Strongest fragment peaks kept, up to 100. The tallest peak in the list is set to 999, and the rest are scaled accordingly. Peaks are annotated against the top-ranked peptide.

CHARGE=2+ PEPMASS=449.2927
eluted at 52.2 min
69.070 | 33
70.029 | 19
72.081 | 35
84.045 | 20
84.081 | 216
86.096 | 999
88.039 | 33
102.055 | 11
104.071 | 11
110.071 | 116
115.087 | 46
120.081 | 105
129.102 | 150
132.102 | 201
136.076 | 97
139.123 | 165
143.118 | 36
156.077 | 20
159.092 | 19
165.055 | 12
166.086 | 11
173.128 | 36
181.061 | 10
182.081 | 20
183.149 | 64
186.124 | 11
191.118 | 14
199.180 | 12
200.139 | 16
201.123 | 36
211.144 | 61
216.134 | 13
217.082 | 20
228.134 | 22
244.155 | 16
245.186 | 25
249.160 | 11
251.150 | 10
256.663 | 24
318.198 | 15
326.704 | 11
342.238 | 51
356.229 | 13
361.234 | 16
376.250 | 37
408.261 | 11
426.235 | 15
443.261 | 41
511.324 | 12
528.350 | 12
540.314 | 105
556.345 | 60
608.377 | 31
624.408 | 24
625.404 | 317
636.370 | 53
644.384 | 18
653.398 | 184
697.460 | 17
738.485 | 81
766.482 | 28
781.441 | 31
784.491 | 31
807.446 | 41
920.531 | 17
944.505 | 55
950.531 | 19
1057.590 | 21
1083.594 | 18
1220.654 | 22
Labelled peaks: 84.081: imm(K-NH3), 86.096: imm(L/I), 132.102: y(1), 173.128: a(2), 183.149: internal LP-CO, 200.139: internal NL-CO, 201.123: b(2), 211.144: internal LP, 216.134: internal SK, 228.134: internal NL, 245.186: y(2), 318.198: b(6)-H2O^2, 342.238: y(3), 356.229: internal KNL, 426.235: b(4)-NH3, 443.261: b(4), 528.350: a(5), 556.345: b(5), 625.404: a(6), 636.370: b(6)-NH3, 653.398: b(6), 697.460: y(6), 738.485: a(7), 766.482: b(7), 784.491: y(7)
Suggested sequence: ISKNLPIL (confidence 95%)
Molecular formula: C42H76N10O11
Precursor error: +1.5 ppm
Backbone bonds with an ion: 6 of 7
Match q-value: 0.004
From protein: Rho GTPase-activating protein 5 (ARHGAP5, Q13017)
Protein's organism: Homo sapiens
Measured neutral mass: 896.571 Da

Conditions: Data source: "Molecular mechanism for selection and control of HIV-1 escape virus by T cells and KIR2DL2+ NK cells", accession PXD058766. The study's record names Homo sapiens and Human immunodeficiency virus 1. The study examines how HLA-C*12:02-restricted CD8+ T cells select an HIV-1 Pol escape mutant (PolV472A) and how KIR2DL2+ NK cells recognise cells infected with it. HLA class I immunopeptidomes were profiled from CD4.221-C*12:02 cells infected with wild-type NL4-3 or the PolV472A mutant virus, each sample split into odd and even HPLC fraction pools. HLA class I-peptide complexes immunoprecipitated with W6/32 from infected cells, acid-eluted, RP-HPLC pre-fractionated into odd/even pools; nanoLC C18 60 min gradient, Q Exactive HF-X DDA, HCD. Sample details: strain: CD4.221-C*12:02; material: B lymphoblastoid cells; treatment: HIV-1 NL4-3 PolV472A infection; genotype: virus Pol V472A mutant; time: 3 days post infection; extract: HLA class I peptides (W6/32 immunoprecipitation); fraction: even fraction pool. Measurement was carried out with no protease digestion.